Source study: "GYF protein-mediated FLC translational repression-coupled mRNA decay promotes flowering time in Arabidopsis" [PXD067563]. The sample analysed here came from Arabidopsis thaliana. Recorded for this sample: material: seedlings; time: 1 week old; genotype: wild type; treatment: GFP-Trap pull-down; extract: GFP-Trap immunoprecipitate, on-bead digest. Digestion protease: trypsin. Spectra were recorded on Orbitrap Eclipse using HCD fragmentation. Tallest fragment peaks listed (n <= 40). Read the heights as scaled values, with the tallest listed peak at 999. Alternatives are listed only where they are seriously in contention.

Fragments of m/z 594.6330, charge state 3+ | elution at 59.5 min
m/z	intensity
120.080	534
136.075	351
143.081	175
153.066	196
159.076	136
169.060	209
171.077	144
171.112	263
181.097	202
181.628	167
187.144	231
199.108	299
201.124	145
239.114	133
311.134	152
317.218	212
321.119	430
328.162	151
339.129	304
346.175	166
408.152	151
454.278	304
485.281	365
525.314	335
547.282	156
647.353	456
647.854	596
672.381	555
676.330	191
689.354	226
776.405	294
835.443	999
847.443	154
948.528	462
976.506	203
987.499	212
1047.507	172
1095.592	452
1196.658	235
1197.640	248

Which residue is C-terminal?
K, lysine.

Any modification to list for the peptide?
No.

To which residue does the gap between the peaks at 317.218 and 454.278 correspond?
The separation is 137.060, consistent with histidine (H) at residue mass 137.059.

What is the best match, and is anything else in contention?
EGSTNPTFLYFAHGLK
How sure: 99%

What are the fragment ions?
[(120.080, "immonium F"), (136.075, "immonium Y"), (159.076, "a2+"), (169.060, "b2-H2O+"), (171.112, "int GL"), (181.097, "int PT-H2O"), (199.108, "int PT"), (317.218, "y3+"), (346.175, "int PTF"), (454.278, "y4+"), (525.314, "y5+"), (647.353, "y11++"), (647.854, "y11++ isotope"), (672.381, "y6+"), (835.443, "y7+"), (948.528, "y8+"), (1095.592, "y9+")]

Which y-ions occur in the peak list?
y3, y4, y5, y6, y7, y8, y9 and y11.

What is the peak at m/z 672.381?
The ion observed at m/z 672.381 is y6+. It represents the last 6 residues (FAHGLK), charge 1+.